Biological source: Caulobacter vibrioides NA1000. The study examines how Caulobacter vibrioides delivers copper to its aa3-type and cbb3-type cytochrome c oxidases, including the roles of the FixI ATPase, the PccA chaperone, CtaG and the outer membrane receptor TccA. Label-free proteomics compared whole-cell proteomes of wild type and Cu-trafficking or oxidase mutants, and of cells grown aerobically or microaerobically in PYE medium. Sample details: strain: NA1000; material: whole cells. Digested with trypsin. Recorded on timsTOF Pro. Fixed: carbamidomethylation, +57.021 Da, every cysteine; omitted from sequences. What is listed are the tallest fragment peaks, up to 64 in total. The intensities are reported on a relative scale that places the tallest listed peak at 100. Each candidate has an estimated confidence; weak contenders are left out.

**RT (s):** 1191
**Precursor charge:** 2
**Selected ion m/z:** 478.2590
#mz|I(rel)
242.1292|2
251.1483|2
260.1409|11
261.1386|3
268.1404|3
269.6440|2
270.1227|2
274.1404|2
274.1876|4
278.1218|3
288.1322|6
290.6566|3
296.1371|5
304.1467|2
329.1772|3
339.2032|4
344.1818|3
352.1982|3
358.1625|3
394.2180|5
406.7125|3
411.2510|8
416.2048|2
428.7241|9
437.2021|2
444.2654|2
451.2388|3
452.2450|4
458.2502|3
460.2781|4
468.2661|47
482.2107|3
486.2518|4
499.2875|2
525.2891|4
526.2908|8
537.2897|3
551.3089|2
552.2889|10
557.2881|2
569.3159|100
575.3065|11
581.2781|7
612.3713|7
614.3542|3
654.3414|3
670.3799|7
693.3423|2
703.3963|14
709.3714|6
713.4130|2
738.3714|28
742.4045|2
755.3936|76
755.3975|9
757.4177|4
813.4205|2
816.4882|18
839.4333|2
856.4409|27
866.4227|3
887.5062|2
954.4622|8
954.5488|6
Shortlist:
  VTWTGHVR	99%
Monoisotopic mass: 954.5035 Da
Mass error: -0.1 ppm
Cleavages seen: 6 of 7
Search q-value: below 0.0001
Taxon: Caulobacter vibrioides
Residues the ladder does not order: V7-R8
Annotated peaks:
int(TW-CO): 260.1409
int(TW-H2O): 270.1227
y2: 274.1876
int(TGH-H2O): 278.1218
int(TW): 288.1322
int(TGH): 296.1371
y3-NH3: 394.2180
y3: 411.2510
y7²⁺: 428.7241
y4-NH3: 451.2388
y4: 468.2661
int(WTGH): 482.2107
y5-H2O: 551.3089
y5-NH3: 552.2889
y5: 569.3159
y6-NH3: 738.3714
y6: 755.3936
y7: 856.4409